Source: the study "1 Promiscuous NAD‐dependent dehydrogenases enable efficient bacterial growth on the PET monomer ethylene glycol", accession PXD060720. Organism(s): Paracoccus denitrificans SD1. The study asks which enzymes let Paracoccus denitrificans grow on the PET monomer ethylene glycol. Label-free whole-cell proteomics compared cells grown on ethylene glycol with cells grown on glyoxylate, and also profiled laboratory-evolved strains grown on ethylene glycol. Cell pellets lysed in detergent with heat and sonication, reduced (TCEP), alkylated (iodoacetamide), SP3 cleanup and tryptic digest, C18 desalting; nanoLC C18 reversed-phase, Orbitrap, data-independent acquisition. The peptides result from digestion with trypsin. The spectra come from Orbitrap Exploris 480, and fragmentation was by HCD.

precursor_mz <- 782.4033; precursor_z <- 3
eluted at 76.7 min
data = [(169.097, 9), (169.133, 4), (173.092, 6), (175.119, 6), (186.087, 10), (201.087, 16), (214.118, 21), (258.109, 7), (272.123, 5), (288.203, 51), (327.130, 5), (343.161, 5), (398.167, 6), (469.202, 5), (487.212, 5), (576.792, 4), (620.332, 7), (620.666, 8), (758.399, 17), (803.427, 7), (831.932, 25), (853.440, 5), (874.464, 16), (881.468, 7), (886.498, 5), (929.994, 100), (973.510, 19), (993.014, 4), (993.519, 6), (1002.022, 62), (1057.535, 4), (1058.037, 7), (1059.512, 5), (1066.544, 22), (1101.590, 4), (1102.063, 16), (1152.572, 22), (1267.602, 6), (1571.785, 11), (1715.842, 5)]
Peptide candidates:
* AAAEGSPVFGWTERPLVSSDLR (secure, 99%)
Mods: none; Matched intensity: 76%; Backbone bonds with an ion: 11 of 21; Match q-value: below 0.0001; From protein: Glyceraldehyde-3-phosphate dehydrogenase, type I (Pden_1060, A1B0X5); Protein positions: 264-285; Species: Paracoccus denitrificans; Stretches of unproven order: G10-R14, P15-D20
Fragment ions:
internal AE-CO	173.092
y1+	175.119
internal AE	201.087
b3+	214.118
internal AEG	258.109
internal AAE	272.123
y2+	288.203
b4+	343.161
b6-H2O+	469.202
b6+	487.212
y13++	758.399
y14++	831.932
y15++	881.468
y8+	886.498
y16++	929.994
y17++	973.510
y18-H2O++	993.014
y18-H2O++ M+1	993.519
y18++	1002.022
y19-H2O++	1057.535
y19-NH3++	1058.037
y19++	1066.544
y20++	1102.063